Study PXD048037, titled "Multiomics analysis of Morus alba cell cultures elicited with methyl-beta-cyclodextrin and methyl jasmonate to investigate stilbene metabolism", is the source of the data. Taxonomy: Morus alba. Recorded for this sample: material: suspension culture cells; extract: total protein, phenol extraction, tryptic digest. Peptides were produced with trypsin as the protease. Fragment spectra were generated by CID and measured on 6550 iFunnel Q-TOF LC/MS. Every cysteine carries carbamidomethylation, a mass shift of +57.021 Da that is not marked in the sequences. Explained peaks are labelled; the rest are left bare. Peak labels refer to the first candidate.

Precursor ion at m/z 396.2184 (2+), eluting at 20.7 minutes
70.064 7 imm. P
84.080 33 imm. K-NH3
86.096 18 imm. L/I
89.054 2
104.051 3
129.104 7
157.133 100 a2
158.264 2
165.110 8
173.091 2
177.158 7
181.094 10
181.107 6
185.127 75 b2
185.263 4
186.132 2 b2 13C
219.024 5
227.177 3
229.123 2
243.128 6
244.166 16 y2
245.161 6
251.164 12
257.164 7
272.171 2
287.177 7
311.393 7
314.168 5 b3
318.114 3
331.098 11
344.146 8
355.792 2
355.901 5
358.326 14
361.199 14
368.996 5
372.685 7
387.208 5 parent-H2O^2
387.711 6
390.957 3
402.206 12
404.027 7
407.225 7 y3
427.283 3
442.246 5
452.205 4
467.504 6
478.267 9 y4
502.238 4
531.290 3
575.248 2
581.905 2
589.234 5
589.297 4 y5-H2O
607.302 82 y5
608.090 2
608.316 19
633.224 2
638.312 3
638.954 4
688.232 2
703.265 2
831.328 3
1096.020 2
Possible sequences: {"AIEAYPK": "good"}
Modifications: none
Calculated monoisotopic mass: 790.4225 Da
Neutral mass: 790.422 Da
Stretches of unproven order: A1-I2, P6-K7